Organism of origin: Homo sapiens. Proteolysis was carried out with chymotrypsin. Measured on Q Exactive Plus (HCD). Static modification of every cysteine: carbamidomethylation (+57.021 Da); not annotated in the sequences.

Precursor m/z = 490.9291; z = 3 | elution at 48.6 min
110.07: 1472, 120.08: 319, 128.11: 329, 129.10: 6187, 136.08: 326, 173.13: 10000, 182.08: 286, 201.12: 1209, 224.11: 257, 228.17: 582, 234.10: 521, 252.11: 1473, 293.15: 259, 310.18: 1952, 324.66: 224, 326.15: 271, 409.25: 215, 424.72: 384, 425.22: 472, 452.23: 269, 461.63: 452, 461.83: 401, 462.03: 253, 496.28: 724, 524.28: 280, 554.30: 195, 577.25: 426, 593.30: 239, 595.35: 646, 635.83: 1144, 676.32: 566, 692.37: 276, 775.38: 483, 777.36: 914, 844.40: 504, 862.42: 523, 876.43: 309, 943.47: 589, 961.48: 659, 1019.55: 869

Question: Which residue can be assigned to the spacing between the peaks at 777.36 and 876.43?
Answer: For a gap of 99.07, the match is valine (V), with residue mass 99.07.

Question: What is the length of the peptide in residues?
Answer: It contains 14 residues.

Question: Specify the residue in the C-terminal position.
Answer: Tyrosine (Y)

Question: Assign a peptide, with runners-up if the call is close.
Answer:
1. SLGGHPNNVVSVKY: very strong, 99%

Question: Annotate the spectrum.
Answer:
182.08  y1
310.18  y2
409.25  y3
496.28  y4
595.35  y5
1019.55  y9
635.83  y12(2+)
692.37  y13(2+)
201.12  b2
452.23  b5
777.36  b8
876.43  b9
293.15  y2-NH3
173.13  a2
228.17  int(VK)
252.11  int(GGH)
326.15  int(PNN)
425.22  int(PNNV)
524.28  int(PNNVV)
110.07  imm(H)
136.08  imm(Y)

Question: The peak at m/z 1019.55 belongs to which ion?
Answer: m/z 1019.55, ion y9, the last 9 residues (PNNVVSVKY), charge 1+.

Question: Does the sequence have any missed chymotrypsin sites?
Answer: 1 found, after L2.

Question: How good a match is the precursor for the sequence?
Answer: By calculation the m/z is 490.9282, which means an error of +1.9 ppm.

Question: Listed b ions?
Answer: b2, b5, b8 and b9.